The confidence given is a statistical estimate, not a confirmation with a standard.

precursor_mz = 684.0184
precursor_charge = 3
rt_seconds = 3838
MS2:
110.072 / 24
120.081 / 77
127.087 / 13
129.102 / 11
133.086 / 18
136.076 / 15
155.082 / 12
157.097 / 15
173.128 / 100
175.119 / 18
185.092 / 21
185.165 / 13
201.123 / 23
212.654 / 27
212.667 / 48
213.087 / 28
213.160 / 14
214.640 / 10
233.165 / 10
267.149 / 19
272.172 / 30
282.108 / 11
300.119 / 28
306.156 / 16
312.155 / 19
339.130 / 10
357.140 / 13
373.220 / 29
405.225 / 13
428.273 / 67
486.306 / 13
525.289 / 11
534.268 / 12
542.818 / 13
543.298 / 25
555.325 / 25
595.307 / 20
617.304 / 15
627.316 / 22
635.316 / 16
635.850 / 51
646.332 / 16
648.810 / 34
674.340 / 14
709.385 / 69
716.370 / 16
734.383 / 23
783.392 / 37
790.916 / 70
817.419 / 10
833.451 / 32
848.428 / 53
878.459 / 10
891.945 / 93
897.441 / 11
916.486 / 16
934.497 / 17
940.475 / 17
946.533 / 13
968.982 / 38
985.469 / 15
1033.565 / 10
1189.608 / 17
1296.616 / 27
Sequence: LGPSDYFGEIALLMN(deam)RPR, secure, 99%
Chemical formula: C92H144N24O27S; Precursor mass error: -1.0 ppm; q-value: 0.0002; Stretches of unproven order: G8-E9, I10-L13
Peak assignments:
175.119 y1
272.172 y2
428.273 y3
214.640 y3++
543.298 y4
674.340 y5
542.818 y9++
635.850 y11++
709.385 y12++
790.916 y13++
848.428 y14++
891.945 y15++
940.475 y16++
627.316 y16+++
968.982 y17++
525.289 y4-H2O
127.087 int(GP-CO)
155.082 int(GP)
157.097 int(PS-CO)
185.092 int(PS)
282.108 int(PSD-H2O)
300.119 int(PSD)
357.140 int(GPSD)
120.081 imm F
136.076 imm Y

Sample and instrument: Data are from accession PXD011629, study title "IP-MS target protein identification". Experimental condition: material: SDS-PAGE gel band of immunoprecipitate; treatment: immunoprecipitation with monoclonal antibody; extract: antibody pull-down, in-gel digest. The digesting enzyme was trypsin. The peptide ions were fragmented by HCD.